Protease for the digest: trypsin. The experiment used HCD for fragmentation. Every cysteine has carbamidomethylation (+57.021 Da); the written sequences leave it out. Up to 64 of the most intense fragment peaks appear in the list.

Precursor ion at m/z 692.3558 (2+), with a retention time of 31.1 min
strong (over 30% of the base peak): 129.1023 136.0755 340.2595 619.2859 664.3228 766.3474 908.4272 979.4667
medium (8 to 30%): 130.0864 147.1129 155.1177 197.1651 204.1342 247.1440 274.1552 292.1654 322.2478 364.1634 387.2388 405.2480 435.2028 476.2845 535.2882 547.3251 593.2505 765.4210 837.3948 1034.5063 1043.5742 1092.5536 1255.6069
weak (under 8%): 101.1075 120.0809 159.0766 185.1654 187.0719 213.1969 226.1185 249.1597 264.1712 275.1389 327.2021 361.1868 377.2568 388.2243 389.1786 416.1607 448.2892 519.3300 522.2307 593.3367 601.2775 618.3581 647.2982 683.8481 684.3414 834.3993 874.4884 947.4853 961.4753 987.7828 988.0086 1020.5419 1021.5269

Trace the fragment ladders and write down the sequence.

Charge 2+ and m/z 692.3558 put the neutral mass of the precursor at 1382.697 Da.

Reading from the C-terminal end, the y series starts at water plus a proton (19.018):
y1 147.1129: +128.0951 = K
y2 204.1342: +57.0213 = G
y3 364.1634: +160.0292 = C(+57.02)
y4 435.2028: +71.0394 = A
y5 522.2307: +87.0279 = S
y6 619.2859: +97.0552 = P
y7 766.3474: +147.0615 = F
y8 837.3948: +71.0474 = A
y9 908.4272: +71.0324 = A
y10 979.4667: +71.0395 = A
y11 1092.5536: +113.0869 = L/I
y12 1255.6069: +163.0533 = Y
Between the last y ion and the whole peptide (MH+): 128.10 = K

b fragments, read from the N-terminus, starting with one proton (1.007):
b2 292.1654: +291.1581 = a gap (could be K + Y, in either order)
b3 405.2480: +113.0826 = L/I
b4 476.2845: +71.0365 = A
b5 547.3251: +71.0406 = A
b6 618.3581: +71.0330 = A
b7 765.4210: +147.0629 = F
b ion 1020.5419: +255.1209 = a gap of unknown composition
Gap from the last b ion to MH+ - H2O: 345.15 = a gap of unknown composition

The spectrum matches KYLAAAFPSACGK, whose calculated mass is 1382.702 Da. Note that the steps do not separate L from I.

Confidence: confident, 99%
Peak annotations:
147.1129 → y1
204.1342 → y2
364.1634 → y3
435.2028 → y4
522.2307 → y5
619.2859 → y6
766.3474 → y7
837.3948 → y8
908.4272 → y9
979.4667 → y10
1092.5536 → y11
1255.6069 → y12
292.1654 → b2
405.2480 → b3
476.2845 → b4
547.3251 → b5
618.3581 → b6
765.4210 → b7
1020.5419 → b10
129.1023 → y1-H2O
130.0864 → y1-NH3
601.2775 → y6-H2O
274.1552 → b2-H2O
275.1389 → b2-NH3
387.2388 → b3-H2O
388.2243 → b3-NH3
101.1075 → a1
264.1712 → a2
377.2568 → a3
448.2892 → a4
519.3300 → a5
683.8481 → precursor-NH3^2+
159.0766 → int(SA)
327.2021 → int(LAAA)
361.1868 → int(AAAF)
416.1607 → int(PSAC)
120.0809 → imm(F)
136.0755 → imm(Y)